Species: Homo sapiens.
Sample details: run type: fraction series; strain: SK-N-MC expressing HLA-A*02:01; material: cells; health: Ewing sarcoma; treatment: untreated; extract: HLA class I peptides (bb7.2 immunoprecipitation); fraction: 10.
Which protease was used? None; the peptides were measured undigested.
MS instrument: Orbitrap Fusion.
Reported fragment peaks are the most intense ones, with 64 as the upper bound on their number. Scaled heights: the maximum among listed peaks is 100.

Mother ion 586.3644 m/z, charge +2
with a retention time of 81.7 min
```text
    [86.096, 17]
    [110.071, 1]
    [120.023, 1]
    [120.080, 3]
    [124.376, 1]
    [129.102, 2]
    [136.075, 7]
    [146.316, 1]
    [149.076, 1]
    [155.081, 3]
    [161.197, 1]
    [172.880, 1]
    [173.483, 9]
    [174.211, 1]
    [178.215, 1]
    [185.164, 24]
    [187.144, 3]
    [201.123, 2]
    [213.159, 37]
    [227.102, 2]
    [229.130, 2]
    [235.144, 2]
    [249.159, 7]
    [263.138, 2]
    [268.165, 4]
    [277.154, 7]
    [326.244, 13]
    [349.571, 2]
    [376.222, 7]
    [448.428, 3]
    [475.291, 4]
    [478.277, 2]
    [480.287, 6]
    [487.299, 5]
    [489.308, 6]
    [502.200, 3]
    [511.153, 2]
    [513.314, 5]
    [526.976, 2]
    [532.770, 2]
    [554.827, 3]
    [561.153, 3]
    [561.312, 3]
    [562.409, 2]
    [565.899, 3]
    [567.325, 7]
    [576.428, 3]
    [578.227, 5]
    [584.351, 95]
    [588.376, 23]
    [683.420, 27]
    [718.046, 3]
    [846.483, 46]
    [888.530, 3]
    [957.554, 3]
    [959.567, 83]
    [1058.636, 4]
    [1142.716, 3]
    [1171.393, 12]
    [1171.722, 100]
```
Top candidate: IVLYVPGLARA
Estimated probability: 0.99
Molecular formula: C56H94N14O13 | Bonds covered: 6 of 10 | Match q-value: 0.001 | Protein: Sarcolemmal membrane-associated protein (SLMAP, Q14BN4) | Order taken from the database: G7-A11
Explained peaks: y5 = 487.299, y6 = 584.351, y7 = 683.420, y8 = 846.483, y9 = 959.567, y9^2 = 480.287, y10 = 1058.636, b2 = 213.159, b3 = 326.244, b4 = 489.308, b5 = 588.376, y2-17 = 229.130, y6-17 = 567.325, a2 = 185.164, precursor = 1171.722, int PG = 155.081, int YV-28 = 235.144, int LY-28 = 249.159, int YV = 263.138, int PGL = 268.165, int LY = 277.154, int VLY = 376.222, int VLYV = 475.291, Imm-L/I = 86.096, Imm-Y = 136.075